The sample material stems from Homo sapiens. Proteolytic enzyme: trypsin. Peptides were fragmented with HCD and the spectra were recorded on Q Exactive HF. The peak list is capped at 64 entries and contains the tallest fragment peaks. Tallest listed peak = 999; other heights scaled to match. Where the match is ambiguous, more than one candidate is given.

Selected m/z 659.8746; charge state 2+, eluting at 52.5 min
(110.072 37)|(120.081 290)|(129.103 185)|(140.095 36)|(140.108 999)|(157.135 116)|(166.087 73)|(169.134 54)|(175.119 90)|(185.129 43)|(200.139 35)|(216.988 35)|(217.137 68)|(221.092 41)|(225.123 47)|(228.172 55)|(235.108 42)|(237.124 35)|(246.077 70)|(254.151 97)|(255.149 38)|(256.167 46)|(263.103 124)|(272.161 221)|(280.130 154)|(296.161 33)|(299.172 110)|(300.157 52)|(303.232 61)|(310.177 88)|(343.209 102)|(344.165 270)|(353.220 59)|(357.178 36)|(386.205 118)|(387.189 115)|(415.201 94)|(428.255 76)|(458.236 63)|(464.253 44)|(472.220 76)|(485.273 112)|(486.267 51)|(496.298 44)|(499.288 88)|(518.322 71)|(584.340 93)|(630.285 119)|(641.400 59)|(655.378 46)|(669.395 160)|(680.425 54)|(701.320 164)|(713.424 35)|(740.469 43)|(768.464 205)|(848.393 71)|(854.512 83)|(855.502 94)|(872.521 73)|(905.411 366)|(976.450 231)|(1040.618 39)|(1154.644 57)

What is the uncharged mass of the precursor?
1317.735 Da; that is (m/z − 1.00728) times 2.

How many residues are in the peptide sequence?
12 residues long.

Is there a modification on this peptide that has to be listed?
Yes, as follows: propionylation on K10.

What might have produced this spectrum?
{"LAKADGIVSK[Propionyl]NF": 0.90}

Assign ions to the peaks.
- 166.087: y1
- 280.130: y2
- 464.253: y3
- 185.129: b2
- 499.288: b5
- 669.395: b7
- 768.464: b8
- 855.502: b9
- 428.255: b9^2
- 263.103: y2-NH3
- 157.135: a2
- 641.400: a7
- 740.469: a8
- 357.178: internal ADGI
- 386.205: internal SK[Propionyl]N
- 485.273: internal VSK[Propionyl]N
- 120.081: imm. F

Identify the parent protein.
Small ribosomal subunit protein eS21 (RPS21, P63220), residues 72 to 83.